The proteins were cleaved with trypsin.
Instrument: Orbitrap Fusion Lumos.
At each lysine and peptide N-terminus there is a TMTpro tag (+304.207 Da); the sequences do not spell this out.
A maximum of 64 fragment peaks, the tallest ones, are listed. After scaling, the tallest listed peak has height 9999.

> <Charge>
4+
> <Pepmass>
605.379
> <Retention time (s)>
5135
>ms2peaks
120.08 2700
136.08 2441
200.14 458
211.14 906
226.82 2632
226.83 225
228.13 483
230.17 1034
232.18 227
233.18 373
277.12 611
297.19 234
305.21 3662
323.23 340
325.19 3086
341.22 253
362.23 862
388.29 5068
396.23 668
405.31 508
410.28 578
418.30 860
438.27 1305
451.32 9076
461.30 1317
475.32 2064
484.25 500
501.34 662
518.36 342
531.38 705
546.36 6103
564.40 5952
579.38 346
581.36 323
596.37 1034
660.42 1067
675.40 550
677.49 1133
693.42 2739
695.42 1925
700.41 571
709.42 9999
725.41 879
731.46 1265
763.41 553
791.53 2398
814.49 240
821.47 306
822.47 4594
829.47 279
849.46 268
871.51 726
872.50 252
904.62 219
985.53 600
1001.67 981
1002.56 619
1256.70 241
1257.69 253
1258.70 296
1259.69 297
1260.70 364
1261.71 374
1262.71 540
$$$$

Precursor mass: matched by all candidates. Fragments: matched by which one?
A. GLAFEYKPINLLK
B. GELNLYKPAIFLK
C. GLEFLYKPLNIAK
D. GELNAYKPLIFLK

A, sequence GLAFEYKPINLLK.

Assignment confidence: secure
Ion assignments:
| m/z | ion |
|---|---|
| 451.32 | y1 |
| 564.40 | y2 |
| 677.49 | y3 |
| 791.53 | y4 |
| 904.62 | y5 |
| 1001.67 | y6 |
| 501.34 | y6++ |
| 362.23 | b1 |
| 475.32 | b2 |
| 546.36 | b3 |
| 693.42 | b4 |
| 822.47 | b5 |
| 985.53 | b6 |
| 709.42 | b7++ |
| 814.49 | b9++ |
| 871.51 | b10++ |
| 700.41 | b7-H2O++ |
| 518.36 | a3 |
| 200.14 | int. IN-CO |
| 211.14 | int. PI |
| 228.13 | int. IN |
| 277.12 | int. FE |
| 325.19 | int. PIN |
| 341.22 | int. INL |
| 438.27 | int. PINL |
| 596.37 | int. YK |
| 725.41 | int. EYK |
| 120.08 | Imm-F |
| 136.08 | Imm-Y |
| 305.21 | whole tag |